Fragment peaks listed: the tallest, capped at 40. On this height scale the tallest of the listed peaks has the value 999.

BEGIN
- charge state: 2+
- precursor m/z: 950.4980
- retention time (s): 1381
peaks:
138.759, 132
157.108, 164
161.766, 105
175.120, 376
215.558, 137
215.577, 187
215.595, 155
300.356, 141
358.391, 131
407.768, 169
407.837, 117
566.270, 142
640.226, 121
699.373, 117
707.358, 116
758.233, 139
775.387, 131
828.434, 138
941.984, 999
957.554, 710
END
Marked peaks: y1+ 175.120; y9+ 957.554; b6+ 699.373; b7+ 828.434; y1-H2O+ 157.108; parent-NH3++ 941.984
Peptide: RKGEVEEDSKPNGVLSR - very likely, 90%
Modified residues: none
Chemical formula: C78H134N26O29
Calculated mass: 1898.9810 Da
Backbone bonds with an ion: 4 of 16
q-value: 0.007
Neutral mass: 1898.981 Da
Order not shown by the fragments: R1-E6, S9-S16

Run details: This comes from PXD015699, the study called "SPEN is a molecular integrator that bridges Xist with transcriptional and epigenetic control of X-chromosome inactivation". The origin of the sample is Mus musculus. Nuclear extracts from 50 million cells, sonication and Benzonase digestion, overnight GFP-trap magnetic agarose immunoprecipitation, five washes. Experimental condition: material: nuclear extract; extract: GFP-trap immunoprecipitate. The proteins underwent trypsin digestion. The spectra come from Q Exactive HF-X, and fragmentation was by HCD.